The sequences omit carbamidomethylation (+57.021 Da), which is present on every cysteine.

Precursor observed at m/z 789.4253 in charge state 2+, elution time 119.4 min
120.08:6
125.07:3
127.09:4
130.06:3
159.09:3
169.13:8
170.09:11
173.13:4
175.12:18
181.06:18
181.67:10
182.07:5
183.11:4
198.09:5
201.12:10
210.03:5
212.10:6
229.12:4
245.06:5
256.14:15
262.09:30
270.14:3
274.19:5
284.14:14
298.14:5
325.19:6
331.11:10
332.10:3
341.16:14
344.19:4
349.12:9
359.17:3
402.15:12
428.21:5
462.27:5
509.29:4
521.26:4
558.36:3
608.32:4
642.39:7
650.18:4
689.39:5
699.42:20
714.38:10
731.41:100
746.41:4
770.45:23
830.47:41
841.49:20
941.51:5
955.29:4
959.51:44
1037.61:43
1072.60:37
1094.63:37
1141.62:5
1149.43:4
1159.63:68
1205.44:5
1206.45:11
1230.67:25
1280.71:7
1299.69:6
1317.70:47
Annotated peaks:
- y1 +R, 175.12
- y2 +V, 274.19
- y6, 642.39
- y7 +G, 699.42
- y8 +A, 770.45
- y9 +A, 841.49
- y11 +PV, 1037.61
- y12 +G, 1094.63
- y13 +W, 1280.71
- y14²⁺ +P, 689.39
- b3 +[Acetyl]-SAP, 298.14
- y10-NH3²⁺, 462.27
- a3, 270.14
- GPVA internal, 325.19
- PWG internal, 341.16
- PWGPVA internal, 608.32
- immonium W, 159.09
Best hit: [Acetyl]-SAPWGPVAAGPSALVR
Estimated confidence: 0.99
Formula: C72H112N20O20 | Error: -0.1 ppm | Backbone bonds with an ion: 10 of 15 | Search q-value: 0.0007 | Source protein: Probable chromosome partitioning protein ParA (parA, Q1LVD4) | Location: 2-17
Another precursor seems to contribute: NM[Oxidation]SASLEVPTATSVR (2+), giving b2 262.09, b3 349.12, y7 731.41, y8 830.47, y9 959.51, y10 1072.60, y11 1159.63, y12 1230.67, y13 1317.70

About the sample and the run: The sample was sourced from Mycobacterium tuberculosis H37Rv. Enzyme: trypsin. The instrument in this experiment was Orbitrap Eclipse.